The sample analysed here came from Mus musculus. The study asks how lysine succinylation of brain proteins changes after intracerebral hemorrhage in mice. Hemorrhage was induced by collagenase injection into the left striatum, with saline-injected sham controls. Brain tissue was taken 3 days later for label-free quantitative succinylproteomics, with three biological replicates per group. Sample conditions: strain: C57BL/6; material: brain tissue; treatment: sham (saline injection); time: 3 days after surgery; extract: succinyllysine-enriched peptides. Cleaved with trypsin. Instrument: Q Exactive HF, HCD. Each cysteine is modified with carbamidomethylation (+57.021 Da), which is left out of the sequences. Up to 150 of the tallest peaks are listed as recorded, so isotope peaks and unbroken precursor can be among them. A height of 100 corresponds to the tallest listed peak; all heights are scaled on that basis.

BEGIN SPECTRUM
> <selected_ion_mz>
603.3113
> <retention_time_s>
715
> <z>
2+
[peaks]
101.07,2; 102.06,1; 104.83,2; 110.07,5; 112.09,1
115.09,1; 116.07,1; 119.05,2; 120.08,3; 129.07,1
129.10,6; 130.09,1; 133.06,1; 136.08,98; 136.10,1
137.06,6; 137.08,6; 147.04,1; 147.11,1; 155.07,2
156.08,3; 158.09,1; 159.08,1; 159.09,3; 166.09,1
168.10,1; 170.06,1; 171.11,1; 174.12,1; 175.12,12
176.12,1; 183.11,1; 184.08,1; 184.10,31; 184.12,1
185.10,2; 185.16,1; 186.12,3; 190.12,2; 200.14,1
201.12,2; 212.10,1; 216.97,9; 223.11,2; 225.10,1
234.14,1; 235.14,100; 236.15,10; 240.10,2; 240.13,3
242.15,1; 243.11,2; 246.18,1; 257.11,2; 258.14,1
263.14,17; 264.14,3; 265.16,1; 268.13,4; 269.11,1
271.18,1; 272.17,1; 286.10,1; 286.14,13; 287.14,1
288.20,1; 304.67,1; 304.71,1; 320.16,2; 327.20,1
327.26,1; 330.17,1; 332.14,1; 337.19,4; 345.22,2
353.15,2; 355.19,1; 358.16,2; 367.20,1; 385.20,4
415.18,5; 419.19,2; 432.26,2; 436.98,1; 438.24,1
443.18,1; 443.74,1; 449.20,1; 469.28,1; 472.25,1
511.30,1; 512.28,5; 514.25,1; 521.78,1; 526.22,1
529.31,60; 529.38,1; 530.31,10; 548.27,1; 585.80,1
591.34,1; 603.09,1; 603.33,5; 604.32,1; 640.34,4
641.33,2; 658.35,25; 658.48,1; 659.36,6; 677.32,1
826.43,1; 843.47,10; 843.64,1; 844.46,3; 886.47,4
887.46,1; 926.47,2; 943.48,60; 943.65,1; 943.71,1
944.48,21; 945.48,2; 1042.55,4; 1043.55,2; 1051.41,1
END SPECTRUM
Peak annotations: 175.12 [y1] | 288.20 [y2] | 345.22 [y3] | 432.26 [y4] | 529.31 [y5] | 265.16 [y5(2+)] | 658.35 [y6] | 886.47 [y7] | 443.74 [y7(2+)] | 943.48 [y8] | 472.25 [y8(2+)] | 1042.55 [y9] | 521.78 [y9(2+)] | 263.14 [b2] | 320.16 [b3] | 548.27 [b4] | 158.09 [y1-NH3] | 271.18 [y2-NH3] | 511.30 [y5-H2O] | 512.28 [y5-NH3] | 640.34 [y6-H2O] | 641.33 [y6-NH3] | 926.47 [y8-NH3] | 235.14 [a2] | 171.11 [internal GL] | 240.13 [internal SGL-H2O] | 258.14 [internal SGL] | 286.14 [internal GK[Succinyl]] | 330.17 [internal K[Succinyl]E-CO] | 358.16 [internal K[Succinyl]E] | 385.20 [internal VGK[Succinyl]] | 415.18 [internal GK[Succinyl]E] | 514.25 [internal VGK[Succinyl]E] | 102.06 [imm E] | 112.09 [imm R-NH3] | 136.08 [imm Y] | 137.08 [imm Y iso1] | 176.12 [y1 iso1] | 236.15 [a2 iso1] | 264.14 [b2 iso1] | 287.14 [internal GK[Succinyl] iso1] | 530.31 [y5 iso1] | 659.36 [y6 iso1] | 944.48 [y8 iso1] | 1043.55 [y9 iso1]
Top hit: YVGK[Succinyl]EPSGLR
Probability: 0.99
Lower-ranked matches: none in contention
Modifications: succinylation on K4 | Elemental formula: C53H84N14O18 | Monoisotopic mass: 1204.6088 Da | Intensity explained: 75% | Cleavages seen: 9 of 9 | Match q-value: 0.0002 | Taxon: Mus musculus | Order not fixed by the main ion series: none